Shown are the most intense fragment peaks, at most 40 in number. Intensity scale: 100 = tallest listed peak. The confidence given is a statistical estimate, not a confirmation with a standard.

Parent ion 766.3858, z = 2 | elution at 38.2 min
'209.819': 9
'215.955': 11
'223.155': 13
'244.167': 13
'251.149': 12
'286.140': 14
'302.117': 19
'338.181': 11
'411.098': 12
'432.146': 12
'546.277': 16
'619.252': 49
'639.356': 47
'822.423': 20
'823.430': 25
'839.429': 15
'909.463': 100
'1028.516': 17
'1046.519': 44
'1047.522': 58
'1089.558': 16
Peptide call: GVESLHSYLHAYR (confidence 99%)
Elemental formula: C69H102N20O20; Calculated mass: 1530.7579 Da; Precursor error: -0.6 ppm; Share of listed intensity explained: 46%; Backbone bonds with an ion: 6 of 12; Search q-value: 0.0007; Organism: Leishmania mexicana; Residues the ladder does not order: G1-E3, S4-L5, Y8-L9, H10-A11, Y12-R13
Assignments:
223.155: LH-CO internal
251.149: LH internal
286.140: b3
338.181: y2
546.277: y4
822.423: y6
909.463: y7
1028.516: y8-H2O
1046.519: y8

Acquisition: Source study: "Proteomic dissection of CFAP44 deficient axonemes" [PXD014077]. Organism: Leishmania mexicana MHOM/GT/2001/U1103. Recorded for this sample: strain: MHOM/GT/2001/U1103 Cas9 T7; material: flagellar skeletons (axonemes) of promastigotes; genotype: parental (Cas9 T7); extract: detergent- and salt-insoluble flagellar skeleton fraction. Proteins were cut into peptides with trypsin. Note that the data were acquired on Q Exactive with HCD fragmentation.